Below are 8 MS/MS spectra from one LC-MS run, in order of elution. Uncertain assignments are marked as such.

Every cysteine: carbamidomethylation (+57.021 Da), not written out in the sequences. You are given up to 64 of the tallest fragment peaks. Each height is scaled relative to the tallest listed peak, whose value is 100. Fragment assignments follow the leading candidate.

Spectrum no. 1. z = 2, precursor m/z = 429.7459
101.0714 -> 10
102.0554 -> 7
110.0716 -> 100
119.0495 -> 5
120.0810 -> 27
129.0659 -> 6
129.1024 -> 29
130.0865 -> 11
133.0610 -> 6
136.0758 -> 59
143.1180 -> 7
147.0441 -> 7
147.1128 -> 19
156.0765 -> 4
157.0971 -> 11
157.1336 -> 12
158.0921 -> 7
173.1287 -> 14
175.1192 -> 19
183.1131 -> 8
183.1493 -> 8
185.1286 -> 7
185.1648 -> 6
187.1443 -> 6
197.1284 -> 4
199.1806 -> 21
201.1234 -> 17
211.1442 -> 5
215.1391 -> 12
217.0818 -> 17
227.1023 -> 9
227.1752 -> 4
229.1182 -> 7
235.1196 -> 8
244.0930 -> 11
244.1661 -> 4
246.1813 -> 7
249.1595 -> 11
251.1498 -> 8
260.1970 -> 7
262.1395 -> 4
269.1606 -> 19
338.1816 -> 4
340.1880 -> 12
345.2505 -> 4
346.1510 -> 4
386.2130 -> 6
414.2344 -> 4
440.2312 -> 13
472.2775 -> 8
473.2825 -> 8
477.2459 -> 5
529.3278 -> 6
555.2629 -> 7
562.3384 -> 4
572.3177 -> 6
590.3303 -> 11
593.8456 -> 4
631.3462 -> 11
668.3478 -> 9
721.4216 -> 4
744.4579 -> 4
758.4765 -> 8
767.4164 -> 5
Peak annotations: imm. H = 110.0716 | y2 = 269.1606 | internal-PEI = 340.1880 | b5 = 590.3303 | y2-H2O = 251.1498 | b2 = 235.1196 | imm. E = 102.0554 | b5-H2O = 572.3177 | b4 = 477.2459 | a5 = 562.3384 | b3-H2O = 346.1510 | y6 = 721.4216
ID: HPEIIHL
Posterior probability: 0.50
Next best: none of these - 0.50

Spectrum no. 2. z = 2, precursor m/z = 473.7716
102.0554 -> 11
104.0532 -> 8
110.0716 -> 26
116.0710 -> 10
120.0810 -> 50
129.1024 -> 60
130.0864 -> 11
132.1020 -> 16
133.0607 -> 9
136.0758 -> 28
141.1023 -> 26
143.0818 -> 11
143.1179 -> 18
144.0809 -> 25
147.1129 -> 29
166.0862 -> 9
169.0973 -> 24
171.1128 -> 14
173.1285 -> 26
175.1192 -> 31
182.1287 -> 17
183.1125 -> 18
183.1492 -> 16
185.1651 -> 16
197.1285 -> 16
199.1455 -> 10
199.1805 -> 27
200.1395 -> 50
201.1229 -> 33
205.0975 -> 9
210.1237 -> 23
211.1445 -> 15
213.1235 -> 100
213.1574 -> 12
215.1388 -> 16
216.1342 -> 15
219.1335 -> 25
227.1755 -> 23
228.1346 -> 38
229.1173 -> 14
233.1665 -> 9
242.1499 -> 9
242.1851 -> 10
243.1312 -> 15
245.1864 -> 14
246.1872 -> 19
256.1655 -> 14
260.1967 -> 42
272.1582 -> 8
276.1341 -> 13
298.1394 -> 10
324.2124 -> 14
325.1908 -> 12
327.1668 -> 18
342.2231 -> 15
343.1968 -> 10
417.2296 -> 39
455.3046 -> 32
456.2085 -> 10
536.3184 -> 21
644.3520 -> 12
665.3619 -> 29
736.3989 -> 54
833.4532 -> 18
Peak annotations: y6 = 736.3989 | imm. F = 120.0810 | y7(2+) = 417.2296 | y1 = 175.1192 | y5 = 665.3619 | y4 = 536.3184 | y7 = 833.4532 | a2 = 183.1492 | b2 = 211.1445 | imm. E = 102.0554
ID: LPAEFITR
Posterior probability: 0.99
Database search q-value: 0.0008; Species: Saccharomyces cerevisiae

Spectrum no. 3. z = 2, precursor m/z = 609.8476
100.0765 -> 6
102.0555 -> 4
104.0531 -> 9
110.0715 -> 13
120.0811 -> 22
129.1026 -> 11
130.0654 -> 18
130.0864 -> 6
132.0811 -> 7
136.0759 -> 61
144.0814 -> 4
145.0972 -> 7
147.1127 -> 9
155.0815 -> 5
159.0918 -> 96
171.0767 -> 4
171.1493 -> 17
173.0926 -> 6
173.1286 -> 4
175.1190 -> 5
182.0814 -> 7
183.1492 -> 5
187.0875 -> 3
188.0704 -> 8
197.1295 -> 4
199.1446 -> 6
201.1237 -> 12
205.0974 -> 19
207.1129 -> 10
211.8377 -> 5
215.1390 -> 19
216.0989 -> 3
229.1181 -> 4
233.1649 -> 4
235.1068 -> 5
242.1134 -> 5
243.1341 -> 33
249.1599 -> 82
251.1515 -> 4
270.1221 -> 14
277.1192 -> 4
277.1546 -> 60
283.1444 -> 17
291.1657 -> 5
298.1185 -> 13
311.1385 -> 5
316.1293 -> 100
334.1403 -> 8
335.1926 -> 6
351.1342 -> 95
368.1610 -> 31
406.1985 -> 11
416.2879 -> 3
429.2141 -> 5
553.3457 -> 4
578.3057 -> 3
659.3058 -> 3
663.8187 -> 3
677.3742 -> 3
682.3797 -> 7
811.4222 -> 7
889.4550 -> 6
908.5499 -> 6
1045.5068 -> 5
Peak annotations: imm. Y = 136.0759 | imm. F = 120.0811 | a2 = 283.1444 | imm. H = 110.0715 | y1-H2O = 129.1026 | y1 = 147.1127 | y1-NH3 = 130.0864 | y8 = 908.5499 | b2 = 311.1385 | imm. E = 102.0555 | y5 = 553.3457 | y4 = 416.2879
ID: YFEIIHGVLK
Posterior probability: 0.30
Next best: none of these - 0.70

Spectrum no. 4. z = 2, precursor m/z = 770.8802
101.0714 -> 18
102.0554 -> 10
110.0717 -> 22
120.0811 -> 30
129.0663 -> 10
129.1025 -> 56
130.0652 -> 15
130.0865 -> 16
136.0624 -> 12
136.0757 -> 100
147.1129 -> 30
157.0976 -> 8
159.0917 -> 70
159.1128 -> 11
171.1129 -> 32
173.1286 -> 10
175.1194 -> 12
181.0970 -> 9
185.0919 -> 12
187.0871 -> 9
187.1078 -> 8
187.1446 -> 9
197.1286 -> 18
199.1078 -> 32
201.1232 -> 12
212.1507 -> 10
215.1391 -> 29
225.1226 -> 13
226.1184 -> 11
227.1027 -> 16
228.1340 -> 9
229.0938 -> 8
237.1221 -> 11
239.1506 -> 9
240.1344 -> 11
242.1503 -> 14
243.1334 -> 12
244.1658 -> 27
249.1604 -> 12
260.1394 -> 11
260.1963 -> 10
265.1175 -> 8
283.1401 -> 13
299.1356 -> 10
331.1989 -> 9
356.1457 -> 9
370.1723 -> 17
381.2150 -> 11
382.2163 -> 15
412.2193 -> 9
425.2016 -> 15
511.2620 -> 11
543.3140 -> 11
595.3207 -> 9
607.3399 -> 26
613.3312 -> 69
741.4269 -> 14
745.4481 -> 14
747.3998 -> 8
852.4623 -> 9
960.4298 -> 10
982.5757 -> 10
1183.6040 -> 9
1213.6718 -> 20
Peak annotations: imm. Y = 136.0757 | y1-H2O = 129.1025 | y1 = 147.1129 | a2 = 215.1391 | internal-PSNA = 370.1723 | y1-NH3 = 130.0865 | y3 = 425.2016 | b2-H2O = 225.1226 | b2 = 243.1334 | internal-PSN = 299.1356 | a1 = 102.0554 | y10 = 1183.6040
ID: ELDPSNAYLIYDK
Posterior probability: 0.65
Next best: none of these - 0.35

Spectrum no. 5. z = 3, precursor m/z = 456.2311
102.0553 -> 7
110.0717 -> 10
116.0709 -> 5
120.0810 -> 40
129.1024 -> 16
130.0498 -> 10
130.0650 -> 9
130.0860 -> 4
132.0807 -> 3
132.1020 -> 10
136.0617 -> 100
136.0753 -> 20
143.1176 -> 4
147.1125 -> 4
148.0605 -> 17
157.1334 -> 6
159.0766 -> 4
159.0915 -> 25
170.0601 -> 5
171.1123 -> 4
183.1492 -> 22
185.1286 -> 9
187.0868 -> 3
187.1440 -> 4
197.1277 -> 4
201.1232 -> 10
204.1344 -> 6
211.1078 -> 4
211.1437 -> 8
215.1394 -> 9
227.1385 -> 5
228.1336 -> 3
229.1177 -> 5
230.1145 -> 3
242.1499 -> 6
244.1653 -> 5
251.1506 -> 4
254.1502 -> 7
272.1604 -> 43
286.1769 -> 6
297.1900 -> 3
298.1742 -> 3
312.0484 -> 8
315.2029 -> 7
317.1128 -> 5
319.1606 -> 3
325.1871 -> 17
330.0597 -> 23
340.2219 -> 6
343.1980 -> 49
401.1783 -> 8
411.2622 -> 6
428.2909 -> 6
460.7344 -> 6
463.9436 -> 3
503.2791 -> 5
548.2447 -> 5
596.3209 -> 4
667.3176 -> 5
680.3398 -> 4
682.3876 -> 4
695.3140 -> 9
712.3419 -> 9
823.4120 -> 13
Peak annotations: imm. F = 120.0810 | imm. W = 159.0915 | y1 = 148.0605 | b6 = 823.4120 | y1-H2O = 130.0498 | b5 = 695.3140 | b3 = 401.1783 | imm. E = 102.0553 | b7(2+) = 460.7344 | a5 = 667.3176 | b4 = 548.2447
ID: RDEFFKPIWE
Posterior probability: 0.85
Next best: none of these - 0.15
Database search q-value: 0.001; Species: Saccharomyces cerevisiae

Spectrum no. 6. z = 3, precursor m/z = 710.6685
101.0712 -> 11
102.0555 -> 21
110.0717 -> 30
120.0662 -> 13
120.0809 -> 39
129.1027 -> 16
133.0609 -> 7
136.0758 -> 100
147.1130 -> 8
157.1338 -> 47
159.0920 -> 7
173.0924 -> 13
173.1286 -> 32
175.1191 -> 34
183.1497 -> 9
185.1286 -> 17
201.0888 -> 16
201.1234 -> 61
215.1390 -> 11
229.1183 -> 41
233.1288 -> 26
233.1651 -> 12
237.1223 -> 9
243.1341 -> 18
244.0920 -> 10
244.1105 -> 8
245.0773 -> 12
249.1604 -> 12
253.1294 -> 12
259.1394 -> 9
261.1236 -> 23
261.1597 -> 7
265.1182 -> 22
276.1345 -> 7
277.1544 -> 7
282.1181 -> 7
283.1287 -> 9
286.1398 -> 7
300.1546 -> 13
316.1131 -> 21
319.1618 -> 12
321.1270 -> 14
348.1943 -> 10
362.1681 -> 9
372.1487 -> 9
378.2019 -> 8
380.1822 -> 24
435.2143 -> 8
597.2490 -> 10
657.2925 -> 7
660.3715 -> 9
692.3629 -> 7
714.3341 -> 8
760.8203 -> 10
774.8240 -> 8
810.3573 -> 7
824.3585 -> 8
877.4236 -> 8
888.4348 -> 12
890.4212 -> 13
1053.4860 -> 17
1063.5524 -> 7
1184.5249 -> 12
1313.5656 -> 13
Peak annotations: imm. Y = 136.0758 | a2 = 157.1338 | imm. F = 120.0809 | y1 = 175.1191 | imm. E = 102.0555 | b2 = 185.1286 | y8 = 1053.4860 | y7 = 890.4212 | b3 = 300.1546 | y10 = 1313.5656 | y9 = 1184.5249 | imm. Q = 101.0712 | internal-DQQ = 372.1487 | y5 = 660.3715 | y10(2+) = 657.2925
ID: ALDQQFIEMYDDDEIKR selected as M+1
Posterior probability: 0.99
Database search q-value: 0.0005; Species: Saccharomyces cerevisiae

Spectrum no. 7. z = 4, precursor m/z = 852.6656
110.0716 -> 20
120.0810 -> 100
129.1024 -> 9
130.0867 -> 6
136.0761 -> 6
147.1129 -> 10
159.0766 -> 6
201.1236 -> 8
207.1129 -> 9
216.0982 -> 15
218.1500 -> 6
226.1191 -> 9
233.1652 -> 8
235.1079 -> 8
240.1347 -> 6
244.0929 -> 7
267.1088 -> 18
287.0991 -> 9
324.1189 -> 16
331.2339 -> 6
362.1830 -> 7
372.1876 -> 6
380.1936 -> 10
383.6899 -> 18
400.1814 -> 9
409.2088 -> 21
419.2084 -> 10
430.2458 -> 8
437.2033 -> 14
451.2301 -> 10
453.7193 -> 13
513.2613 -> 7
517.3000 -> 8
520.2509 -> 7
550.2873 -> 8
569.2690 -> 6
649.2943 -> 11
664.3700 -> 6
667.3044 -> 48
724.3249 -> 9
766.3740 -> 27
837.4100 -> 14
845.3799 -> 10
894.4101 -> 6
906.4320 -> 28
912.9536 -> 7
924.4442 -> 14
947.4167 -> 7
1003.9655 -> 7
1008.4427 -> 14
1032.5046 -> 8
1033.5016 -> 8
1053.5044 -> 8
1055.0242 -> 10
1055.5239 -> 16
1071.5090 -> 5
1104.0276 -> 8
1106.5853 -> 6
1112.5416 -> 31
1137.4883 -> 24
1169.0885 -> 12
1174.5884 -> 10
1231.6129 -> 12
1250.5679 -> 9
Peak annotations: imm. F = 120.0810 | b10-H2O = 906.4320 | b8 = 766.3740 | b8(2+) = 383.6899 | b10 = 924.4442 | b9 = 837.4100 | b10-H2O(2+) = 453.7193 | b9(2+) = 419.2084 | y1 = 147.1129 | internal-PKD[Dehydrated]G = 380.1936 | y1-H2O = 129.1024 | y2-NH3 = 201.1236 | b5(2+) = 240.1347 | y3 = 331.2339 | y1-NH3 = 130.0867 | y2 = 218.1500
ID: VPKD[Dehydrated]GEASASSFSTPTSILSNADM[Oxidation]GNNISSLLAK
Posterior probability: 0.20
Next best: VPKDGEAS[Dehydrated]ASSFSTPTSILSNADM[Oxidation]GNNISSLLAK - 0.10; none of these - 0.70
The doubt is over which residue is modified.

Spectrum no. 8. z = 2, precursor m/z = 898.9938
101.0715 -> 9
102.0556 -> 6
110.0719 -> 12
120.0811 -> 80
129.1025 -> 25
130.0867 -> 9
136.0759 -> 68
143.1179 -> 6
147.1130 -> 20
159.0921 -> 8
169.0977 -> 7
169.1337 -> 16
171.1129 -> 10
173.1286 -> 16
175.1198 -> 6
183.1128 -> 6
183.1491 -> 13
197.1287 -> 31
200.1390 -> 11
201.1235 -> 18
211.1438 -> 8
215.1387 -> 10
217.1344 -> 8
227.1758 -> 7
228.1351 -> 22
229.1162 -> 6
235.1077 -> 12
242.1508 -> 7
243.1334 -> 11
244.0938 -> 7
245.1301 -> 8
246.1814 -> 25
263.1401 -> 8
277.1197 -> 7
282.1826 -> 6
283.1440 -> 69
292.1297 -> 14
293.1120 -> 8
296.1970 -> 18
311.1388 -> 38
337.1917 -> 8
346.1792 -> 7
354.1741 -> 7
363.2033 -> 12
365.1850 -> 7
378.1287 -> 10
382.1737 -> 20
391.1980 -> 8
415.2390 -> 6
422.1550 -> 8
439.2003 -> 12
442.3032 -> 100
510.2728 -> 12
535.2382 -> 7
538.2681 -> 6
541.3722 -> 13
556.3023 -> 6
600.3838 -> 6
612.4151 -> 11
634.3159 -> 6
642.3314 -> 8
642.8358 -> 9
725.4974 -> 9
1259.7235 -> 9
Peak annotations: y4 = 442.3032 | imm. F = 120.0811 | a2 = 283.1440 | imm. Y = 136.0759 | b2 = 311.1388 | internal-VP = 197.1287 | y2 = 246.1814 | y1-H2O = 129.1025 | internal-AGV = 228.1351 | b3 = 382.1737 | y1 = 147.1130 | internal-VPV = 296.1970 | internal-VP-CO = 169.1337 | internal-YAG = 292.1297 | y5 = 541.3722 | internal-YA = 235.1077 | a5 = 510.2728 | b4 = 439.2003 | y6 = 612.4151 | internal-EL = 243.1334 | internal-EL-CO = 215.1387 | internal-AV = 171.1129 | y11 = 1259.7235 | y7 = 725.4974 | y1-NH3 = 130.0867 | internal-YAGV = 391.1980 | internal-VY = 263.1401 | internal-YE = 293.1120 | internal-YEE = 422.1550 | internal-LL = 227.1758 | internal-YEEL = 535.2382 | internal-AV-CO = 143.1179 | imm. E = 102.0556 | b5 = 538.2681
ID: FYAGVYEELLAVPVVK
Posterior probability: 0.99
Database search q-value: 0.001; Species: Saccharomyces cerevisiae

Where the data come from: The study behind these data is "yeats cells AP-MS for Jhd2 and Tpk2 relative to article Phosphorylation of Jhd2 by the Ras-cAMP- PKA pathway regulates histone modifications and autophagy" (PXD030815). Species of origin: Saccharomyces cerevisiae. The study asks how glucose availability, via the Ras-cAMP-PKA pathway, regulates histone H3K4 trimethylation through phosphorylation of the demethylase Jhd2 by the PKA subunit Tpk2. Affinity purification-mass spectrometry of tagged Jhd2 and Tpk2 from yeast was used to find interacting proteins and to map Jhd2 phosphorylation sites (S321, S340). Recorded for this sample: material: affinity-purified protein complexes from cell lysate; medium: YPD rich medium; time: grown to OD600 1.0; extract: anti-FLAG or IgG bead affinity purification, on-bead trypsin digest. Protease: trypsin. The instrument was Q Exactive HF, and the fragmentation method was HCD.